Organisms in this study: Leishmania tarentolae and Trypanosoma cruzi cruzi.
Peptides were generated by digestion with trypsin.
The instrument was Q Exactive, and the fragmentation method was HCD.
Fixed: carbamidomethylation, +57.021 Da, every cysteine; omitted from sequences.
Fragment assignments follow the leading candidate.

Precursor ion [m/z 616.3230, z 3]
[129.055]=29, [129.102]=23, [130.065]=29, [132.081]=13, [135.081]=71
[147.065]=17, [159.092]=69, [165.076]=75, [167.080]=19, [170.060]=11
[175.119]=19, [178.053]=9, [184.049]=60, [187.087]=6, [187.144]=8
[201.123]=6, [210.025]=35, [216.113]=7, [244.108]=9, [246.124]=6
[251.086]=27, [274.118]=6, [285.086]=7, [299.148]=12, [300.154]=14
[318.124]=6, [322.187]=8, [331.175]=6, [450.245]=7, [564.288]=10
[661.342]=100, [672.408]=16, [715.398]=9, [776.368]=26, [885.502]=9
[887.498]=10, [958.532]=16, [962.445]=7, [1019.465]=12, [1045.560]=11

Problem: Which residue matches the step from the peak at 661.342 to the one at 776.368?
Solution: Gap of 115.026 observed, consistent with residue mass 115.027 for aspartate (D).

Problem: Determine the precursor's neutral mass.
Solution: 1845.947 Da, i.e. (m/z − 1.00728) × 3.

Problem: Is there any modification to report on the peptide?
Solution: Negative.

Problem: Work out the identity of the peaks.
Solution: [(175.119, "y1"), (322.187, "y2"), (450.245, "y3"), (564.288, "y4"), (661.342, "y5"), (331.175, "y5++"), (776.368, "y6"), (962.445, "y7"), (1019.465, "y8"), (715.398, "b7"), (885.502, "b9"), (159.092, "imm. W")]

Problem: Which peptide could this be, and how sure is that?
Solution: LKEVSASLGWDPNQFR (0.99)

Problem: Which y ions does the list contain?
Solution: y1, y2, y3, y4, y5, y6, y7 and y8.